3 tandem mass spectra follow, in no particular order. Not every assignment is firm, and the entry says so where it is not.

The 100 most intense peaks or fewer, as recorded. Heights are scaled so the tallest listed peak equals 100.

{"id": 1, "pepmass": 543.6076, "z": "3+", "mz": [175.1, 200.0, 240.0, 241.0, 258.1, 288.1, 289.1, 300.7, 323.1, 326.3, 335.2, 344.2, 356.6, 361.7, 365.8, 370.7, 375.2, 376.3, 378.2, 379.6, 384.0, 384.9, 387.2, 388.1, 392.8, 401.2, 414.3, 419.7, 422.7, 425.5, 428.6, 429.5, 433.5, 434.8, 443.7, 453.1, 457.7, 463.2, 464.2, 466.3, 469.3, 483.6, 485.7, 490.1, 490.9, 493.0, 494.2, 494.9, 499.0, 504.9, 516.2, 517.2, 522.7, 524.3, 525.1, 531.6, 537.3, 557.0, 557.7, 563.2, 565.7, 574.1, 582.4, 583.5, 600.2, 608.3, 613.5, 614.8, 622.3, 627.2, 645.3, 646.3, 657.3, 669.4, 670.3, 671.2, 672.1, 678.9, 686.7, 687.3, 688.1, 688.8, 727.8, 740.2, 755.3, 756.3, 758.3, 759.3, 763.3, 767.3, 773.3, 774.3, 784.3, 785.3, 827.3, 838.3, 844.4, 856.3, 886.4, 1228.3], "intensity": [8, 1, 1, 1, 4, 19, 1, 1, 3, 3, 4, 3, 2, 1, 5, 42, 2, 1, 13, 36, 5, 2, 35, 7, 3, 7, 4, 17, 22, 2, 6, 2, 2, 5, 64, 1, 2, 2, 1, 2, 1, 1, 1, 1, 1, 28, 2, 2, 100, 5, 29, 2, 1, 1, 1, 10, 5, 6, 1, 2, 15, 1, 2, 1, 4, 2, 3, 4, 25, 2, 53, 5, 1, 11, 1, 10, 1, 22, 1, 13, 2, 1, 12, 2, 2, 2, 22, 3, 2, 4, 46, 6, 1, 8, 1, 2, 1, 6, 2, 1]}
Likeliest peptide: [TMT6plex]-T[Phospho]LSSSAQEDIIR
Posterior probability: 0.60
Also possible: [TMT6plex]-TLS[Phospho]SSAQEDIIR - 0.25; [TMT6plex]-TLSS[Phospho]SAQEDIIR - 0.10
Localization is not certain.
Source protein: SH2 domain-containing protein 4A (SH2D4A, Q9H788)
Matched peaks for the first candidate: 443.7 is b(7)-H3PO4²⁺, 645.3 is y(5), 773.3 is y(6), 379.6 is b(6)-H3PO4²⁺, 387.2 is y(6)²⁺, 516.2 is y(4), 493.0 is b(7)²⁺, 622.3 is b(10)-H3PO4²⁺, 678.9 is b(11)-H3PO4²⁺, 422.7 is y(7)²⁺, 758.3 is b(6)-H3PO4, 288.1 is y(2), 419.7 is b(6)-H2O²⁺, 565.7 is b(9)-H3PO4²⁺, 687.3 is b(5)-H3PO4, 378.2 is y(6)-H2O²⁺, 727.8 is b(11)²⁺, 671.2 is b(10)²⁺, 175.1 is y(1), 785.3 is b(5), 401.2 is y(3), 856.3 is b(6), 774.3 is y(6) isotope, 428.6 is b(6)²⁺, 646.3 is y(5) isotope, 767.3 is b(5)-H2O, 600.2 is b(4)-H3PO4, 614.8 is b(9)²⁺, 759.3 is b(6)-H3PO4 isotope, 323.1 is y(5)²⁺, 756.3 is y(6)-NH3, 466.3 is y(8)²⁺, 755.3 is y(6)-H2O, 838.3 is b(6)-H2O, 517.2 is y(4) isotope, 886.4 is b(7)-H3PO4

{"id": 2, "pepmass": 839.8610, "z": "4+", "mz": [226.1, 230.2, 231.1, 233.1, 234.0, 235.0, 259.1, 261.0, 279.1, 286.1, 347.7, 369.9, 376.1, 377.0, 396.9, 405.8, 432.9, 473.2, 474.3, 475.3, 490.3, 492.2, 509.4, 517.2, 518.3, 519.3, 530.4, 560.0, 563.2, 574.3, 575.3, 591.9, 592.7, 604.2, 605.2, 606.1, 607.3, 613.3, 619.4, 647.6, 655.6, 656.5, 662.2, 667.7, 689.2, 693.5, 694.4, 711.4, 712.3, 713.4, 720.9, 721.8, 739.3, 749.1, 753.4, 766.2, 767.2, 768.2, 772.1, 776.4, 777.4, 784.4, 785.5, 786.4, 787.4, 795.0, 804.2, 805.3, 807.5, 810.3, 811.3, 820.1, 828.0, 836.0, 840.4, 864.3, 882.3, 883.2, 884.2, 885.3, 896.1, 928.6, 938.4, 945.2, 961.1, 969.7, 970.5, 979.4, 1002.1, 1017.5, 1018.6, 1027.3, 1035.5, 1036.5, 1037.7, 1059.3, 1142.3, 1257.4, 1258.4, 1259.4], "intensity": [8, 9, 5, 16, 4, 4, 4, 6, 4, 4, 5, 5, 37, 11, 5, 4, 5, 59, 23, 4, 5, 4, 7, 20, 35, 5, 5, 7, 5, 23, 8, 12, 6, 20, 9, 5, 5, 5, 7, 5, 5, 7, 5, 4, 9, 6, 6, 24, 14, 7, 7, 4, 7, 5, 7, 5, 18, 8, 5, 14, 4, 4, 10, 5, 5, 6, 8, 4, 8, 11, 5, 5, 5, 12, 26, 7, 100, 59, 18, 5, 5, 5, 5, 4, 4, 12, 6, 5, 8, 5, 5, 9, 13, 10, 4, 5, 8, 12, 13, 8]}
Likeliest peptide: [TMT6plex]-DGDSYDPYDFS[Phospho]DTEEEM[Oxidation]PQVHTPK[TMT6plex]
Posterior probability: 0.80
Also possible: [TMT6plex]-DGDSYDPYDFSDT[Phospho]EEEM[Oxidation]PQVHTPK[TMT6plex] - 0.15
Localization is not certain.
Source protein: DNA replication licensing factor MCM3 (MCM3, P25205)
Matched peaks for the first candidate: 882.3 is b(6), 883.2 is b(6) isotope, 473.2 is y(2), 376.1 is y(1), 518.3 is y(7)²⁺, 711.4 is y(4), 474.3 is y(2) isotope, 574.3 is y(3), 517.2 is b(3), 604.2 is b(4), 767.2 is b(5), 1035.5 is y(7), 1257.4 is b(9), 591.9 is y(8)²⁺, 836.0 is y(12)²⁺, 377.0 is y(1) isotope, 810.3 is y(5), 785.5 is y(11)²⁺, 1036.5 is y(7) isotope, 605.2 is b(4) isotope, 1142.3 is b(8), 575.3 is y(3) isotope, 768.2 is b(5) isotope, 811.3 is y(5) isotope, 1017.5 is y(7)-H2O, 938.4 is y(6), 979.4 is b(7)

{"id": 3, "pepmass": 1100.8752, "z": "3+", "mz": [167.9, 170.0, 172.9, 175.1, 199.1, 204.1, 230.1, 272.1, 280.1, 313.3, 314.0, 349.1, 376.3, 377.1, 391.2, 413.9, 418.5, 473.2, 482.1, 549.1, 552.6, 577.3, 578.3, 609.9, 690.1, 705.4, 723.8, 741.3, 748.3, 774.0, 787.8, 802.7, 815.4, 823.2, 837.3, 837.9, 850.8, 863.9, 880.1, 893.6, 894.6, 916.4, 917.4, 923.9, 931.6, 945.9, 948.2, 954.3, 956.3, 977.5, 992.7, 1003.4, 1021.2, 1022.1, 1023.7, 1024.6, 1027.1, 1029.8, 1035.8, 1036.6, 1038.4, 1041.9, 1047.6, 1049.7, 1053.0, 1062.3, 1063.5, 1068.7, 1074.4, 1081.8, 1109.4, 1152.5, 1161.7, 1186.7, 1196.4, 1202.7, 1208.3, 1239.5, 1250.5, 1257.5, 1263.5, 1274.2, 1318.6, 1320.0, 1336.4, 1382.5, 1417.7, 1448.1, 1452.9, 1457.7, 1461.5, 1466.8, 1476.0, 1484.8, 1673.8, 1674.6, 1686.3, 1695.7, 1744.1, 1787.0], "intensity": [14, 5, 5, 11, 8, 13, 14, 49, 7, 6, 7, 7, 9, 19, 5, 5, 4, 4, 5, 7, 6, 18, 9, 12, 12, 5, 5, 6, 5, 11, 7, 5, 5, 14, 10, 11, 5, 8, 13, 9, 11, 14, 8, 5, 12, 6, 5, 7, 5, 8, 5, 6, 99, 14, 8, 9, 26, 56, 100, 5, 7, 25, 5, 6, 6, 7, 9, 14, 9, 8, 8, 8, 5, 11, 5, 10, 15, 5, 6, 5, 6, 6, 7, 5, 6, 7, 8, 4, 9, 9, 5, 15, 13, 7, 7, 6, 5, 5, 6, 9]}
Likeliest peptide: [TMT6plex]-FAELPEFRPEEVLPS[Phospho]PTLQSLATS[Phospho]PR
Posterior probability: 0.70
Also possible: [TMT6plex]-FAELPEFRPEEVLPS[Phospho]PTLQS[Phospho]LATSPR - 0.20
Localization is not certain.
Source protein: Protein capicua homolog (CIC, Q96RK0)
Matched peaks for the first candidate: 272.1 is y(2), 1041.9 is y(18)²⁺, 377.1 is b(1), 577.3 is b(3), 916.4 is b(6), 175.1 is y(1), 837.3 is b(12)²⁺, 1074.4 is b(16)²⁺, 1787.0 is b(13), 1063.5 is b(7), 1417.7 is a(10) or y(12), 1152.5 is y(11)-H3PO4, 977.5 is b(15)-H3PO4²⁺, 917.4 is b(6) isotope, 863.9 is y(15)²⁺, 1673.8 is b(12), 349.1 is a(1), 787.8 is b(11)²⁺, 1674.6 is b(12) isotope, 1250.5 is y(11)

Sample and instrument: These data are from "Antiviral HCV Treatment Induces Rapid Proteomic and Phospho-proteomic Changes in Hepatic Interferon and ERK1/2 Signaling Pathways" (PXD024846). Organism of origin: Homo sapiens. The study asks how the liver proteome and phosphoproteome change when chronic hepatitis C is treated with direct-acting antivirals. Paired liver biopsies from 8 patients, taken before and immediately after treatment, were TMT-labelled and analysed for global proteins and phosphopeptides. Lysates reduced, alkylated, methanol/chloroform precipitated, LysC/trypsin digested, TMT10plex labelled, pooled; Fe-NTA phosphopeptide enrichment; nanoLC C18 Orbitrap, SPS-MS3 (HCD) and a second HCD-MS2 ion-trap analysis. The spectra were recorded on Orbitrap Fusion. Expect fragment mass errors of up to 0.5 m/z.